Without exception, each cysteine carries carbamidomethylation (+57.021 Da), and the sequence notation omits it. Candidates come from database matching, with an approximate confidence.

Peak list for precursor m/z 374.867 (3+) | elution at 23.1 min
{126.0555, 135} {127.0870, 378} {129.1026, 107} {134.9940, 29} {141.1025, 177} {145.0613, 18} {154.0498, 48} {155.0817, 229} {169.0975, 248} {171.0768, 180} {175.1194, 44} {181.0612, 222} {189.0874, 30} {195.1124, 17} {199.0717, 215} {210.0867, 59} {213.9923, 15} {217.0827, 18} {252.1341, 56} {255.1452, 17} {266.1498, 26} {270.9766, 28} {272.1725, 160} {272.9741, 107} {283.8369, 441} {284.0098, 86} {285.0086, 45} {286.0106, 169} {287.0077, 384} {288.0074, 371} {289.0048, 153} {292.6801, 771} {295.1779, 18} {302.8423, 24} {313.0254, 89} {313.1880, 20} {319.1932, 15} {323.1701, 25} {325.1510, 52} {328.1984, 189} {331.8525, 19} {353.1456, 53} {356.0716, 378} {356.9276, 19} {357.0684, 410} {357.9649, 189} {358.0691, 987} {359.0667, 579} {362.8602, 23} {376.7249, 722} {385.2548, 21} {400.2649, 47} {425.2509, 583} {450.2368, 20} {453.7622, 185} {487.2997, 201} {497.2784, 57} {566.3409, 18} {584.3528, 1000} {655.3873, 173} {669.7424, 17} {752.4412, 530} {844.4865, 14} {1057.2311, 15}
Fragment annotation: 175.12 y1 +R, 272.17 y2 +P, 400.26 y3 +K, 487.30 y4 +S, 584.35 y5 +P, 292.68 y5²⁺, 655.39 y6 +A, 328.20 y6²⁺, 752.44 y7 +P, 376.72 y7²⁺, 425.25 y8²⁺ +P, 283.84 y8³⁺, 453.76 y9²⁺ +G, 302.84 y9³⁺, 497.28 y10²⁺ +S, 331.85 y10³⁺, 217.08 b2 +ES, 255.15 y2-NH3, 566.34 y5-H2O, 319.19 y6-H2O²⁺, 199.07 b2-H2O, 353.15 b4-H2O, 189.09 a2, 127.09 int GP-CO, 141.10 int PA-CO, 145.06 int SG, 155.08 int GP, 169.10 int PA, 195.11 int PP, 252.13 int GPP, 266.15 int PPA, 295.18 int PSK-H2O, 313.19 int PSK, 323.17 int GPPA, 450.24 int PPAPS
Sequence: ESGPPAPSKPR
Confidence: high, 99%
Chemical formula: C48H79N15O16; Species: Homo sapiens; Order not fixed by the main ion series: none

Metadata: The specimen is from Homo sapiens. Fragmentation by HCD.